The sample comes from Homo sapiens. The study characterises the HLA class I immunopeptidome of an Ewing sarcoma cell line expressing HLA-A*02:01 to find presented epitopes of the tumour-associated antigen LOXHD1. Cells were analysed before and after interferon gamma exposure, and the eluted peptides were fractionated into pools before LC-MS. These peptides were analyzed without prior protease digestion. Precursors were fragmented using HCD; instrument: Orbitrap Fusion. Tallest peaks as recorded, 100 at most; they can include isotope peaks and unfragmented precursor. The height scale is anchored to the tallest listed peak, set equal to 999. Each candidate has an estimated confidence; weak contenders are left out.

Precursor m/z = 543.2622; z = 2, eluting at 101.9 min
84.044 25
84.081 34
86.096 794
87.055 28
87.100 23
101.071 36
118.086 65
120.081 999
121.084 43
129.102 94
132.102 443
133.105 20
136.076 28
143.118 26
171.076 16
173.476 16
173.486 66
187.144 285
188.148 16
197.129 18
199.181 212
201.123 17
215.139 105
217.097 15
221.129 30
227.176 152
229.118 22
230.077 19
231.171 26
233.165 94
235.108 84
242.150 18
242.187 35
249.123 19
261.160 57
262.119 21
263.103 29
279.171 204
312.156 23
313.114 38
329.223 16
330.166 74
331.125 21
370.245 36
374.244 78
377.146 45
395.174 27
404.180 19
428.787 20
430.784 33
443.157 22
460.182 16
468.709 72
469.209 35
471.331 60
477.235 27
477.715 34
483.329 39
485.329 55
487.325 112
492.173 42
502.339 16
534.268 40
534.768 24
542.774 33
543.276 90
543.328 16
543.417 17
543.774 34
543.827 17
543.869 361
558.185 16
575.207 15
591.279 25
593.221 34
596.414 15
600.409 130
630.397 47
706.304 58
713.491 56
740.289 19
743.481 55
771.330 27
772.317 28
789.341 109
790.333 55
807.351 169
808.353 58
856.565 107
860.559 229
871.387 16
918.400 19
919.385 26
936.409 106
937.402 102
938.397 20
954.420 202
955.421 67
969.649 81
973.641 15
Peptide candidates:
#1 TLDFNDTFL: almost certain
Formula: C50H72N10O17 | Calculated monoisotopic mass: 1084.5077 Da | Error: +2.0 ppm | Matched intensity: 57% | Cleavages seen: 7 of 8 | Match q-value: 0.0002 | Source protein: RNA helicase aquarius (AQR, O60306) | Precursor neutral mass: 1084.510 Da
Assigned peaks: 86.096 -> immonium L/I | 87.055 -> immonium N | 87.100 -> immonium L/I iso1 | 120.081 -> immonium F | 121.084 -> immonium F iso1 | 132.102 -> y1 | 133.105 -> y1 iso1 | 187.144 -> a2 | 188.148 -> a2 iso1 | 197.129 -> b2-18 | 201.123 -> internal LD-28 | 215.139 -> b2 | 221.129 -> internal TF-28 | 229.118 -> internal LD | 230.077 -> internal ND | 235.108 -> internal DF-28 | 249.123 -> internal TF | 261.160 -> y2-18 | 262.119 -> internal FN | 263.103 -> internal DF | 279.171 -> y2 | 312.156 -> b3-18 | 313.114 -> internal NDT-18 | 330.166 -> b3 | 331.125 -> internal NDT | 377.146 -> internal DFN | 477.235 -> b4 | 492.173 -> internal DFND | 591.279 -> b5 | 706.304 -> b6 | 789.341 -> b7-18 | 790.333 -> b7-17 | 807.351 -> b7 | 808.353 -> b7 iso1 | 871.387 -> y7 | 936.409 -> b8-18 | 954.420 -> b8 | 955.421 -> b8 iso1
Apparently also in the isolation window: LLFILKQLV, 2+, precursor 543.87. Ions: 118.086 -> y1 | 227.176 -> b2 | 231.171 -> y2 | 374.244 -> b3 | 487.325 -> b4 | 600.409 -> b5 | 713.491 -> y6 | 856.565 -> b7 | 860.559 -> y7 | 969.649 -> b8 | 973.641 -> y8